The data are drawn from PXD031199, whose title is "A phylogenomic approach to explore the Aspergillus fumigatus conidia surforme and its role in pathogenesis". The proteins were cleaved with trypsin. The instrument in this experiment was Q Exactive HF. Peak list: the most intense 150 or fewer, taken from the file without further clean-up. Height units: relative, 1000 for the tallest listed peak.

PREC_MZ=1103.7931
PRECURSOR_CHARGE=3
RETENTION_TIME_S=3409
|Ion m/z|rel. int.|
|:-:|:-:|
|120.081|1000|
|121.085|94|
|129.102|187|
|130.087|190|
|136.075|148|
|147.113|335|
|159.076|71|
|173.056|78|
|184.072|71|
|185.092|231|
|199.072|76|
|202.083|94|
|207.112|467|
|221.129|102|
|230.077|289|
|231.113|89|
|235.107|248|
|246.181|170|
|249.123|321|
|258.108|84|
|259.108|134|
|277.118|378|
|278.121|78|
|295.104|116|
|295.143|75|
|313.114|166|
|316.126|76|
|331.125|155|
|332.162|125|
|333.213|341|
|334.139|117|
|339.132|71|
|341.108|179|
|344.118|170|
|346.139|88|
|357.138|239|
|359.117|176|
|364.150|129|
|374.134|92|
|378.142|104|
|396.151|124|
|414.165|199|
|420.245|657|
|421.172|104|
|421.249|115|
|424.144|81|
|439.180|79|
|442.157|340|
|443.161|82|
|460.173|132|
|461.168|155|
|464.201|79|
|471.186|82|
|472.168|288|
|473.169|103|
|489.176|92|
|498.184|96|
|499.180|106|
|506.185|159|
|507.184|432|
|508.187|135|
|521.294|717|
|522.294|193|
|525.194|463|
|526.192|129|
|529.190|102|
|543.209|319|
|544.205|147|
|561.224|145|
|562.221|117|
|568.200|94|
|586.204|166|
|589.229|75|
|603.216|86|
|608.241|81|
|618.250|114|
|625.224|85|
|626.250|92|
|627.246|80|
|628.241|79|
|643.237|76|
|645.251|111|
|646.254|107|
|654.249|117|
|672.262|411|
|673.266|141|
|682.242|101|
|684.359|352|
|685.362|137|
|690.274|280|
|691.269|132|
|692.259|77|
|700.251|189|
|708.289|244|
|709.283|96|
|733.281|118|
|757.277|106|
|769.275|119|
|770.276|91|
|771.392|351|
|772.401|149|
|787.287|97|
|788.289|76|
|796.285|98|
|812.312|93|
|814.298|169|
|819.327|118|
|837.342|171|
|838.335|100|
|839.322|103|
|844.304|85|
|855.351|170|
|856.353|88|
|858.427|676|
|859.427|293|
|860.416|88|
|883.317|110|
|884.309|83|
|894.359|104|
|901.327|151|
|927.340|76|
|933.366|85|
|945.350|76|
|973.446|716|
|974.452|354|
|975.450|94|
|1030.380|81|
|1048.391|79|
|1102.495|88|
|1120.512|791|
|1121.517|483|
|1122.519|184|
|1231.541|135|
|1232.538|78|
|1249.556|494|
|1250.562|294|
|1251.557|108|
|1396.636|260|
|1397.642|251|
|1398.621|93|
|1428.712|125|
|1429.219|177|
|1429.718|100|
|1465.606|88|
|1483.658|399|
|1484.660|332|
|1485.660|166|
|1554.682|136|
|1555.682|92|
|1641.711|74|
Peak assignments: 147.113 = y1 +K; 246.181 = y2 +V; 333.213 = y3 +S; 420.245 = y4 +S; 521.294 = y5 +T; 684.359 = y6 +Y; 771.392 = y7 +S; 858.427 = y8 +S; 973.446 = y9 +D; 1120.512 = y10 +F; 1249.556 = y11 +E; 1396.636 = y12 +F; 1483.658 = y13 +S; 1554.682 = y14 +A; 1641.711 = y15 +S; 359.117 = b4; 460.173 = b5 +T; 561.224 = b6 +T; 708.289 = b7 +F; 855.351 = b8 +F; 129.102 = y1-H2O; 130.087 = y1-NH3; 1231.541 = y11-H2O; 341.108 = b4-H2O; 442.157 = b5-H2O; 543.209 = b6-H2O; 690.274 = b7-H2O; 837.342 = b8-H2O; 894.359 = b9-H2O; 159.076 = a2; 331.125 = a4; 173.056 = int(GD); 184.072 = int(NS-H2O); 185.092 = int(PS); 202.083 = int(NS); 207.112 = int(SF-CO); 221.129 = int(TF-CO); 230.077 = int(GGD); 231.113 = int(TF-H2O); 235.107 = int(SF); 249.123 = int(TF); 259.108 = int(FE-H2O); 277.118 = int(FE); 295.143 = int(FF); 316.126 = int(GGNS); 344.118 = int(DGGN); 346.139 = int(SFE-H2O); 357.138 = int(PSGD); 364.150 = int(SFE); 439.180 = int(SSYT); 472.168 = int(PSGDD); 529.190 = int(PSGDDG); 120.081 = imm(F); 136.075 = imm(Y); 121.085 = imm(F) isotope; 278.121 = int(FE) isotope; 421.249 = y4 isotope; 443.161 = b5-H2O isotope; 473.169 = int(PSGDD) isotope; 522.294 = y5 isotope; 685.362 = y6 isotope; 772.401 = y7 isotope; 856.353 = b8 isotope; 859.427 = y8 isotope; 974.452 = y9 isotope; 975.450 = y9 2nd isotope; 1121.517 = y10 isotope; 1122.519 = y10 2nd isotope; 1232.538 = y11-H2O isotope; 1250.562 = y11 isotope; 1251.557 = y11 2nd isotope; 1397.642 = y12 isotope; 1484.660 = y13 isotope; 1485.660 = y13 2nd isotope; 1555.682 = y14 isotope
First choice: EGGDTTFFGGPSGDDGGNSASFEFDSSYTSSVK
Est. probability: 99%
Modifications: none; Calculated mass: 3308.3542 Da; Precursor mass error: +1.0 ppm; Bonds covered: 20 of 32; Precursor neutral mass: 3308.357 Da; Stretches of unproven order: E1-D4, G9-N18